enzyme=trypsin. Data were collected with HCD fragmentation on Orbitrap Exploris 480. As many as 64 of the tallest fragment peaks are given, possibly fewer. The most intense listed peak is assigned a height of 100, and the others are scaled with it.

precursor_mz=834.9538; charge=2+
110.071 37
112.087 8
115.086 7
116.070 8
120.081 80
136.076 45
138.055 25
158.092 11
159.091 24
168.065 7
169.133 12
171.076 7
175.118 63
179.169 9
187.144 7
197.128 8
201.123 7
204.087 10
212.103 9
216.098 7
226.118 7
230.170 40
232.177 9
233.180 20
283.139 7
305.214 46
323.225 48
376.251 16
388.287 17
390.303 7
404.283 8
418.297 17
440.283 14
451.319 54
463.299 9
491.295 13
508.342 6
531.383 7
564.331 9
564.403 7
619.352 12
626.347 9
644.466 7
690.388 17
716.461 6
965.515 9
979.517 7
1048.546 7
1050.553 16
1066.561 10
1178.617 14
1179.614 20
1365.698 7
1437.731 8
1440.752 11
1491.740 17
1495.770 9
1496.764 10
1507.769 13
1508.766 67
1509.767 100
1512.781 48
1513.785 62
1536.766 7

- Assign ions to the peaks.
  175.12 -> y_1, 979.52 -> y_8, 1050.55 -> y_9, 1178.62 -> y_10, 491.30 -> b_1, 619.35 -> b_2, 690.39 -> b_3, 965.52 -> b_5, 1066.56 -> b_6, 158.09 -> y_1-NH3, 1048.55 -> b_6-H2O, 463.30 -> a_1, 112.09 -> R-NH3 immonium, 120.08 -> F immonium, 159.09 -> W immonium, 305.21 -> whole tag, 1179.61 -> y_10 M+1

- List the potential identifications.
  [+304.2071]-WQAFQTLVSER [firm]

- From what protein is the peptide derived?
  Spectrin beta chain, erythrocytic (SPTB, P11277), residues 936 to 946.